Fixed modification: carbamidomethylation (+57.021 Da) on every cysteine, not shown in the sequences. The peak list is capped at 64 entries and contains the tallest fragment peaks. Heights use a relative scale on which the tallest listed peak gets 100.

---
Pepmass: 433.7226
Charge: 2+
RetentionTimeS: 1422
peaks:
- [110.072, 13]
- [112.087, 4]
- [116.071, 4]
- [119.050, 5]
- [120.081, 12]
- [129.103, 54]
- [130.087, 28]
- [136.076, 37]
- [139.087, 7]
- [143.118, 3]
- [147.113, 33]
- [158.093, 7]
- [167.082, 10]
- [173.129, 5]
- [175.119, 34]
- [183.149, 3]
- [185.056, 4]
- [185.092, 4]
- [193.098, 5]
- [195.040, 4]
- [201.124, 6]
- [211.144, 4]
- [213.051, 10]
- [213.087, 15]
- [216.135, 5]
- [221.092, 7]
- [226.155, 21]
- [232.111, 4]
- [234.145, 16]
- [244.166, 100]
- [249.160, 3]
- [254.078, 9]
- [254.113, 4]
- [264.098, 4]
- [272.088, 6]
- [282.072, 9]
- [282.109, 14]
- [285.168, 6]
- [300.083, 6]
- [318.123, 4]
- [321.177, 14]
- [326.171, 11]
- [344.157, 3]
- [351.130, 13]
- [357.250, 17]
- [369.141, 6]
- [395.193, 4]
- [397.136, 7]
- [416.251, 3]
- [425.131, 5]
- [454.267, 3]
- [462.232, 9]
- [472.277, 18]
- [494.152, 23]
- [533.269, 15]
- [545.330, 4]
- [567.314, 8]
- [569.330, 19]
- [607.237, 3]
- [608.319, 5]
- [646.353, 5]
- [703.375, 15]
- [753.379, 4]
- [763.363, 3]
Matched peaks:
* 112.087 = R-NH3 immonium
* 136.076 = Y immonium
* 158.093 = y(1)-NH3+
* 175.119 = y(1)+
* 193.098 = a(2)+
* 221.092 = b(2)+
* 344.157 = y(3)-NH3+
* 462.232 = y(4)+
* 533.269 = y(5)+
* 646.353 = y(6)+
* 703.375 = y(7)+
Sequence: YGLATADR (confidence 98%)
Mods: none | Chemical formula: C37H59N11O13 | Precursor mass error: +1.5 ppm | Share of listed intensity explained: 19% | Cleavages seen: 5 of 7 | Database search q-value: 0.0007 | Neutral mass: 865.431 Da

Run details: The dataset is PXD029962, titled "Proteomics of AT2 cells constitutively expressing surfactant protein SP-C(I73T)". The sample originates from Mus musculus. Experimental condition: strain: C57BL/6J; material: isolated lung alveolar type 2 cells; genotype: Sftpc I73T knock-in with Emc3 deletion in AT2 cells (I73T/CreERT;Emc3 flox/flox). Proteins were digested with trypsin. Fragment spectra were generated by HCD and measured on Q Exactive HF.